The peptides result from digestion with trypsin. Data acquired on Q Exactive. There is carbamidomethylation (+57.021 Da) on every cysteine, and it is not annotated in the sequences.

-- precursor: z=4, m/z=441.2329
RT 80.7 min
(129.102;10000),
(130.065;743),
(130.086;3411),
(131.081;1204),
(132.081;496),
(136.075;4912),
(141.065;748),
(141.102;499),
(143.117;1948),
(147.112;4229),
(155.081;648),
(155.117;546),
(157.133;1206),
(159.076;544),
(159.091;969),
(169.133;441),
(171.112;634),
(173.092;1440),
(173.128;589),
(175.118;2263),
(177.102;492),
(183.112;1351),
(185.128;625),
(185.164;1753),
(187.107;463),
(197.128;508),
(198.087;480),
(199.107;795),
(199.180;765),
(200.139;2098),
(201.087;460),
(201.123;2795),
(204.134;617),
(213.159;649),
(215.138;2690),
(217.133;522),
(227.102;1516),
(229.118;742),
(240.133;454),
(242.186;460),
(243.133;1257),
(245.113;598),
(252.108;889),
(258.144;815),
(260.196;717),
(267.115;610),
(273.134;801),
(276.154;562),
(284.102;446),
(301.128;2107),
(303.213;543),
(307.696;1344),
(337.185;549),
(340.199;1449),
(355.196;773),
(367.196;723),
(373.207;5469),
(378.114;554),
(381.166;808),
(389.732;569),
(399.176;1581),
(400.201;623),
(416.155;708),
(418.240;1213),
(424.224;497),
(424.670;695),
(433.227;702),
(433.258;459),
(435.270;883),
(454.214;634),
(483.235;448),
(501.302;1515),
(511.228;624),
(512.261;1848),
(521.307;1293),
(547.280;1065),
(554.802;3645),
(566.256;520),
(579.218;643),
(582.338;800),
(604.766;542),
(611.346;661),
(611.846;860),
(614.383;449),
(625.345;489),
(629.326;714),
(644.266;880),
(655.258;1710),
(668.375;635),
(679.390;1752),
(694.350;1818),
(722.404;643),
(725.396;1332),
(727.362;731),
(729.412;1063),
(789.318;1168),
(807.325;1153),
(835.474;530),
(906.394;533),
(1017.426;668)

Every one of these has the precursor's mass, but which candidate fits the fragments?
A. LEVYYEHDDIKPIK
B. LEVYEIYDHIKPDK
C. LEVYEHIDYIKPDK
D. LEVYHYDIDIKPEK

Answer: D

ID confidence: 0.99
Marked peaks: 129.102 [y(1)-18], 130.086 [y(1)-17], 136.075 [Y immonium], 147.112 [y(1)], 187.107 [y(3)(2+)], 215.138 [a(2)], 243.133 [b(2)], 258.144 [y(2)-18], 276.154 [y(2)], 307.696 [y(5)(2+)], 355.196 [y(3)-18], 373.207 [y(3)], 416.155 [int HYD], 501.302 [y(4)], 579.218 [int YHYD], 614.383 [y(5)], 629.326 [y(10)(2+)], 729.412 [y(6)]